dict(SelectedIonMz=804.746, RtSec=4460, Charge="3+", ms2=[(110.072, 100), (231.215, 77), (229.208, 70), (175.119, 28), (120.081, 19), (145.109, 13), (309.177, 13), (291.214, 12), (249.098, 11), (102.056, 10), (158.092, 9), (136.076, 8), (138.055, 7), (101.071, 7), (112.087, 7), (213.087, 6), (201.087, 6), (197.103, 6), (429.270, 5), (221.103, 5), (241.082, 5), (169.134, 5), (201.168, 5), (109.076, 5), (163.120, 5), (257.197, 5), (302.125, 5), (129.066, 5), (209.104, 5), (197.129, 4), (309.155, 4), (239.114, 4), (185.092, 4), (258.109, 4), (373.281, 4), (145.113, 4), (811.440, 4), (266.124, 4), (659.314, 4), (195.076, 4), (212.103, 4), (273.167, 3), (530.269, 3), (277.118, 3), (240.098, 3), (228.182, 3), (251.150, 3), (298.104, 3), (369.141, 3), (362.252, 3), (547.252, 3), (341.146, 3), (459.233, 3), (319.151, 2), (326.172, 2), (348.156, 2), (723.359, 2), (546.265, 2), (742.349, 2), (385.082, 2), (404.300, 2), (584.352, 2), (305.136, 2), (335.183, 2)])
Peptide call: (itraq4)-QEGAETLELSADGRPVTTHTR
Probability: 0.90
Modified residues: an iTRAQ 4-plex tag on the N-terminus | Elemental formula: C97[13C]3H166N31[15N]O37 | Monoisotopic mass: 2411.2163 Da | Intensity explained: 35% | Cleavages seen: 6 of 20 | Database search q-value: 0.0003 | Observed mass: 2411.216 Da | Residues the ladder does not order: E2-G3, T6-R14, P15-T20
Peak assignments: y1 175.119, y7 811.440, b1 273.167, b3 459.233, b4 530.269, b5 659.314, y1-NH3 158.092, b6-H2O 742.349, int EGA-H2O 240.098, int EGA 258.109, imm(Q) 101.071, imm(E) 102.056, imm(H) 110.072, imm(R-NH3) 112.087, cleaved tag 145.109

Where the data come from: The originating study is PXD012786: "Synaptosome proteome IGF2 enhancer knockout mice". Sample species: Mus musculus. Recorded for this sample: strain: 129S1 background; material: striatal synaptosomes; itraq channels: wild type and Igf2 enhancer knockout striatum pools. Digestion of the proteins employed trypsin. Acquisition instrument: Q Exactive.